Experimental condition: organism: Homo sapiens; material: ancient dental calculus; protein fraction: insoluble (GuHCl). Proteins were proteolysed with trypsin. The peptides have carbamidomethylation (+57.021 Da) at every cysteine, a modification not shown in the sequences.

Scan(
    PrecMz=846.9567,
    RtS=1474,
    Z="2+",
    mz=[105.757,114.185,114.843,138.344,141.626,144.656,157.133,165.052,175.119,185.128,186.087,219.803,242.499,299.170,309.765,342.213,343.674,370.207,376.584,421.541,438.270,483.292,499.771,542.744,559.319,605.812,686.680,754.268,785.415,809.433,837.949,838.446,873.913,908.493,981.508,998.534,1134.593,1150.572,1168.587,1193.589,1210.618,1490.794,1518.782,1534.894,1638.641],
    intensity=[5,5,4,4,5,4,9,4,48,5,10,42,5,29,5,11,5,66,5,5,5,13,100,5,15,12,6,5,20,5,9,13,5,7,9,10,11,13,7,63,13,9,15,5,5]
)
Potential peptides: {"AINAIPDGRPEAIAER": "99%"}
Modified residues: none; Formula: C72H121N23O24; Calculated monoisotopic mass: 1691.8955 Da; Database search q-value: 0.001; Residues whose order the peaks leave open: A1-I2, P6-D7, G8-R9, P10-E11, A12-E15
Identified fragments: 499.77 y9^2 | 370.21 b4 | 1193.59 y11-NH3 | 175.12 y1 | 299.17 b3 | 785.42 y7 | 559.32 y5 | 1518.78 b15 | 483.29 b5 | 1210.62 y11 | 838.45 precursor-NH3^2 | 605.81 y11^2 | 1134.59 b11 | 342.21 a4 | 998.53 y9 | 186.09 NA internal | 981.51 y9-NH3 | 1490.79 a15 | 157.13 a2 | 837.95 precursor-H2O^2 | 908.49 b9 | 185.13 b2